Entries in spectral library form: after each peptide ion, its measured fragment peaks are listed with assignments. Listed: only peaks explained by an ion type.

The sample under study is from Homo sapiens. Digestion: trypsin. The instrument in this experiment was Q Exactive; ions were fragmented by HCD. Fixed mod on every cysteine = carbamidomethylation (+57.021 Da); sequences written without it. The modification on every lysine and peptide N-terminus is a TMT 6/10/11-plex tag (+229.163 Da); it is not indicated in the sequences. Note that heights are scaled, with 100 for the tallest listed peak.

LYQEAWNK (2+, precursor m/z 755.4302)
[101.0716, 4%] (imm(Q))
[136.0759, 7%] (imm(Y))
[159.0914, 3%] (imm(W))
[230.1705, 100%] (cleaved tag)
[315.2597, 18%] (a1)
[343.2545, 24%] (b1)
[376.2764, 28%] (y1)
[478.3211, 4%] (a2)
[490.3183, 13%] (y2)
[506.3186, 12%] (b2)
[606.3815, 3%] (a3)
[634.3764, 12%] (b3)
[676.3993, 12%] (y3)
[735.4283, 6%] (a4)
[746.9120, 3%] (prec-NH3^2)
[747.4354, 14%] (y4)
[763.4199, 18%] (b4)
[806.4581, 3%] (a5)
[834.4554, 15%] (b5)
[876.4773, 8%] (y5)
[987.5084, 3%] (y6-NH3)
[992.5374, 4%] (a6)
[1004.5401, 6%] (y6)
[1020.5365, 5%] (b6)
[1134.5793, 4%] (b7)
[1135.5775, 5%] (b7+i)
[1167.6044, 9%] (y7)
Confidence: very high

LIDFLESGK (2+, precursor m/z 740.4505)
[120.0811, 24%] (imm(F))
[230.1704, 100%] (cleaved tag)
[315.2598, 18%] (a1)
[343.2545, 32%] (b1)
[376.2760, 73%] (y1)
[433.2977, 10%] (y2)
[456.3388, 13%] (b2)
[520.3299, 20%] (y3)
[571.3661, 46%] (b3)
[649.3740, 14%] (y4)
[718.4354, 17%] (b4)
[762.4573, 10%] (y5)
[831.5206, 10%] (b5)
[909.5251, 20%] (y6)
[960.5647, 11%] (b6)
[1007.5196, 6%] (y7-NH3)
[1024.5527, 14%] (y7)
[1137.6387, 11%] (y8)
Confidence: high

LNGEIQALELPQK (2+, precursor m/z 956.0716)
[101.0714, 3%] (imm(Q))
[102.0555, 2%] (imm(E))
[226.1198, 2%] (internal-PQ)
[230.1707, 100%] (cleaved tag)
[242.1509, 3%] (internal-IQ)
[315.2595, 11%] (a1)
[343.2552, 15%] (b1)
[376.2763, 50%] (y1)
[457.2976, 9%] (b2)
[486.3228, 2%] (a3)
[504.3325, 5%] (y2)
[505.3195, 5%] (y7-H2O^2)
[514.3184, 6%] (b3)
[601.3882, 74%] (y3)
[643.3619, 33%] (b4)
[714.4735, 16%] (y4)
[728.4508, 3%] (a5)
[756.4454, 16%] (b5)
[843.5129, 8%] (y5)
[884.5043, 19%] (b6)
[947.5604, 9%] (prec-NH3^2)
[1027.6414, 7%] (y7)
[1068.6310, 15%] (b8)
[1180.6379, 2%] (b9-NH3)
[1197.6727, 32%] (b9)
[1268.7628, 3%] (y9)
[1310.7622, 14%] (b10)
Confidence: very high

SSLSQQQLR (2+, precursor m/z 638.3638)
[101.0714, 17%] (imm(Q))
[112.0868, 7%] (imm(R-NH3))
[158.0924, 14%] (y1-NH3)
[175.1192, 39%] (y1)
[230.1704, 100%] (cleaved tag)
[271.1764, 5%] (y2-NH3)
[288.2023, 3%] (y2)
[289.2083, 6%] (a1)
[317.2016, 13%] (b1)
[344.1534, 2%] (internal-SQQ)
[376.2366, 4%] (a2)
[404.2360, 12%] (b2)
[416.2599, 3%] (y3)
[489.3204, 7%] (a3)
[517.3195, 22%] (b3)
[527.2868, 2%] (y4-NH3)
[544.3237, 3%] (y4)
[586.3398, 7%] (b4-H2O)
[604.3524, 21%] (b4)
[629.3577, 14%] (prec-H2O^2)
[672.3885, 15%] (y5)
[732.4086, 25%] (b5)
[759.4081, 12%] (y6)
[860.4685, 14%] (b6)
[872.4905, 8%] (y7)
[959.5253, 12%] (y8)
[988.5179, 7%] (b7)
Confidence: very high